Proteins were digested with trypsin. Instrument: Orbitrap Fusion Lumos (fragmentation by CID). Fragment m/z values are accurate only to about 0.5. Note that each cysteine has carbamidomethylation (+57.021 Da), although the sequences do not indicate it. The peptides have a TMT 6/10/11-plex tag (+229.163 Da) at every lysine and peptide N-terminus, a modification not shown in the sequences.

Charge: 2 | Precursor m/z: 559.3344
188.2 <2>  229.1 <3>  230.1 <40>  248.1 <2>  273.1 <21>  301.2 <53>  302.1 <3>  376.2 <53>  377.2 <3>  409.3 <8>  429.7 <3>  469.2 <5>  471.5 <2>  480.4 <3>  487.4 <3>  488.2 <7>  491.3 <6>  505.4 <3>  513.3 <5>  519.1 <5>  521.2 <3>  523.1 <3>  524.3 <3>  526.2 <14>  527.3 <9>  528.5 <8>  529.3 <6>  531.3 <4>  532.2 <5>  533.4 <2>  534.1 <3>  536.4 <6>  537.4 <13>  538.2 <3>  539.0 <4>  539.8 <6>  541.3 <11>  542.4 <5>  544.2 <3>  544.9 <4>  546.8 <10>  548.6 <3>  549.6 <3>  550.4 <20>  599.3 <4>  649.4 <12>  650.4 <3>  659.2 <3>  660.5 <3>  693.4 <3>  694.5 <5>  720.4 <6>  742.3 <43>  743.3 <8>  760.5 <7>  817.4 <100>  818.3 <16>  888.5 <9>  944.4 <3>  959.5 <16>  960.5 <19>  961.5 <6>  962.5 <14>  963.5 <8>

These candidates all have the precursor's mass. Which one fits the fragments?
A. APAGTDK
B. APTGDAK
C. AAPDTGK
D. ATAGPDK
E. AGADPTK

Option A. The counts of b and y ions that match are 10 for A, 6 for B, 8 for C, 6 for D and 8 for E.

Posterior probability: 98%
Fragment matches: [(376.2, "y1"), (491.3, "y2"), (649.4, "y4"), (720.4, "y5"), (817.4, "y6"), (409.3, "y6(2+)"), (301.2, "b1"), (469.2, "b3"), (526.2, "b4"), (742.3, "b6"), (273.1, "a1"), (550.4, "p-H2O(2+)"), (377.2, "y1 isotope"), (650.4, "y4 isotope"), (743.3, "b6 isotope"), (818.3, "y6 isotope")]